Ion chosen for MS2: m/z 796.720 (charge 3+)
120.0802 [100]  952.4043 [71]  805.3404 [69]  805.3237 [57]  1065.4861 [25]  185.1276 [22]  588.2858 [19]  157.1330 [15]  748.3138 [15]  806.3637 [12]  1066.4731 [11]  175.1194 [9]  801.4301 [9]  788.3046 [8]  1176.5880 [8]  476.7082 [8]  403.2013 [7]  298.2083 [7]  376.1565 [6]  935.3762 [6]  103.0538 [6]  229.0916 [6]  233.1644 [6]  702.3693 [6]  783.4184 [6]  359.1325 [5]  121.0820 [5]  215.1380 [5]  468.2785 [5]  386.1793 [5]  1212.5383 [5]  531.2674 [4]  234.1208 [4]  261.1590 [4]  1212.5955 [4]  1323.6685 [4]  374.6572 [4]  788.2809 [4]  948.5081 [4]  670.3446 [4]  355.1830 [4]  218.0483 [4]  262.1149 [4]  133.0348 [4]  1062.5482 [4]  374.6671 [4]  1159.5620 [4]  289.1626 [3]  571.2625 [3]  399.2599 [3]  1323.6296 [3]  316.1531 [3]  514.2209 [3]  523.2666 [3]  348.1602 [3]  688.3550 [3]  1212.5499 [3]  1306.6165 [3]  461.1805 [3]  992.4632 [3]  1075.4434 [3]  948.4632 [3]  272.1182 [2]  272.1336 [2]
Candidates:
#1 LALTSTDVFNNFLFGC[Carbamidomethyl]GQNNR (firm)
Formula: C104H158N30O33S | Calculated mass: 2387.1328 Da | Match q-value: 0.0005 | Observed mass: 2387.138 Da
Peak labels:
  175.1194 y1
  289.1626 y2
  403.2013 y3
  531.2674 y4
  588.2858 y5
  748.3138 y6
  374.6572 y6++
  805.3404 y7
  952.4043 y8
  476.7082 y8++
  1065.4861 y9
  1212.5499 y10
  185.1276 b2
  298.2083 b3
  399.2599 b4
  702.3693 b7
  801.4301 b8
  948.5081 b9
  1062.5482 b10
  1176.5880 b11
  1323.6685 b12
  272.1336 y2-NH3
  386.1793 y3-NH3
  571.2625 y5-NH3
  788.3046 y7-NH3
  935.3762 y8-NH3
  468.2785 b5-H2O
  783.4184 b8-H2O
  1159.5620 b11-NH3
  1306.6165 b12-NH3
  157.1330 a2
  215.1380 LT internal
  229.0916 NN internal
  233.1644 FL-CO internal
  234.1208 FN-CO internal
  261.1590 FL internal
  262.1149 FN internal
  316.1531 TDV internal
  376.1565 FNN internal
  120.0802 imm F
  121.0820 imm F isotope
  1066.4731 y9 isotope

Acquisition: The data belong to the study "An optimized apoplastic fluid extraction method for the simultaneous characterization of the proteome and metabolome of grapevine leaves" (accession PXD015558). The sample under study is from Vitis vinifera. The sample: material: leaf apoplastic fluid; extract: apoplastic proteins, methanol/ammonium acetate precipitated, in-gel trypsin digest. Proteins were proteolysed with trypsin. For these measurements the instrument was TripleTOF 6600.